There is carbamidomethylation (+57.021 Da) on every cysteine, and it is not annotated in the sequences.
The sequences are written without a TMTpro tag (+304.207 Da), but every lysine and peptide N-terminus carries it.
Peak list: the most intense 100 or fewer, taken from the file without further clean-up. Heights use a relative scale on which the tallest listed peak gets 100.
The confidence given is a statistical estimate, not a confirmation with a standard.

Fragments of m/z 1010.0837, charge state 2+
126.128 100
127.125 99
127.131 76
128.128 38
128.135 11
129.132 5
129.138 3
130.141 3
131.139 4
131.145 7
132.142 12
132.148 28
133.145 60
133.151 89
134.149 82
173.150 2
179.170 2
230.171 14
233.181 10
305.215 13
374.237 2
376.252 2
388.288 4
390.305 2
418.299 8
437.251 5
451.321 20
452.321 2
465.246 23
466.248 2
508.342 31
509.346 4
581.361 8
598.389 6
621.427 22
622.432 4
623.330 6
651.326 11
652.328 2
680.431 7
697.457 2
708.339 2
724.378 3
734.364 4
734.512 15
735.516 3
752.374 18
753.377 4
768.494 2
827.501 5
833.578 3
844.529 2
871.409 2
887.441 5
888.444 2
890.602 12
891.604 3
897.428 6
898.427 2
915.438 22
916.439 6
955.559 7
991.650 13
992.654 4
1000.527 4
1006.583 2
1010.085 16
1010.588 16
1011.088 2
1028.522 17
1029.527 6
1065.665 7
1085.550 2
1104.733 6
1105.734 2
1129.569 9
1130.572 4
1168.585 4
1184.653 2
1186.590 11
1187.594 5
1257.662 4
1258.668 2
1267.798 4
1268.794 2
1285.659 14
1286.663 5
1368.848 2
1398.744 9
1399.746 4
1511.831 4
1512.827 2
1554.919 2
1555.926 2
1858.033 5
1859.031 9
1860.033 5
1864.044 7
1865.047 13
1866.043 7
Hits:
1. CWTYLTGVILGK [very strong, 99%]
Precursor error: +0.4 ppm | Share of listed intensity explained: 88% | Cleavages seen: 11 of 11 | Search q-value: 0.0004 | From protein: Histone deacetylase 8 (HDAC8, Q9BY41) | Residues: 314-325 | Protein's organism: Homo sapiens | Precursor neutral mass: 2018.153 Da | Residues the ladder does not order: none
Peak identities:
126.128 tag reporter
127.125 tag reporter
127.131 tag reporter
128.128 tag reporter
128.135 tag reporter
129.132 tag reporter
129.138 tag reporter
130.141 tag reporter
131.139 tag reporter
131.145 tag reporter
132.142 tag reporter
132.148 tag reporter
133.145 tag reporter
133.151 tag reporter
134.149 tag reporter
305.215 cleaved tag
437.251 a1
451.321 y1
452.321 y1 isotope
465.246 b1
466.248 b1 isotope
508.342 y2
509.346 y2 isotope
621.427 y3
622.432 y3 isotope
623.330 a2
651.326 b2
652.328 b2 isotope
724.378 a3
734.364 b3-H2O
734.512 y4
735.516 y4 isotope
752.374 b3
753.377 b3 isotope
833.578 y5
887.441 a4
888.444 a4 isotope
890.602 y6
891.604 y6 isotope
897.428 b4-H2O
898.427 b4-H2O isotope
915.438 b4
916.439 b4 isotope
991.650 y7
992.654 y7 isotope
1000.527 a5
1010.085 precursor++
1010.588 precursor++ isotope
1011.088 precursor++ 2nd isotope
1028.522 b5
1029.527 b5 isotope
1104.733 y8
1105.734 y8 isotope
1129.569 b6
1130.572 b6 isotope
1168.585 b7-H2O
1186.590 b7
1187.594 b7 isotope
1257.662 a8
1258.668 a8 isotope
1267.798 y9
1268.794 y9 isotope
1285.659 b8
1286.663 b8 isotope
1368.848 y10
1398.744 b9
1399.746 b9 isotope
1511.831 b10
1512.827 b10 isotope
1554.919 y11
1555.926 y11 isotope

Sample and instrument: Source organism: Homo sapiens. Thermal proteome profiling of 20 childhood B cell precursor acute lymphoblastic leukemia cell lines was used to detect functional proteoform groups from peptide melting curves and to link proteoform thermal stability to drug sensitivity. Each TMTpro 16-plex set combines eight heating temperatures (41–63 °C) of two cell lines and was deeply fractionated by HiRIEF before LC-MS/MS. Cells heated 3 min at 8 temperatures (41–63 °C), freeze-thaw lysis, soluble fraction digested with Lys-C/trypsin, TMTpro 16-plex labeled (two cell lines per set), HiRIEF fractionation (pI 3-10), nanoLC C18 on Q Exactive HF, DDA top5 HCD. Sample conditions: material: cells; health: childhood B cell precursor acute lymphoblastic leukemia; extract: soluble protein after heat treatment; fraction: 56. Proteins were subjected to digestion with trypsin. Fragmentation was carried out by HCD, with Q Exactive HF as the instrument.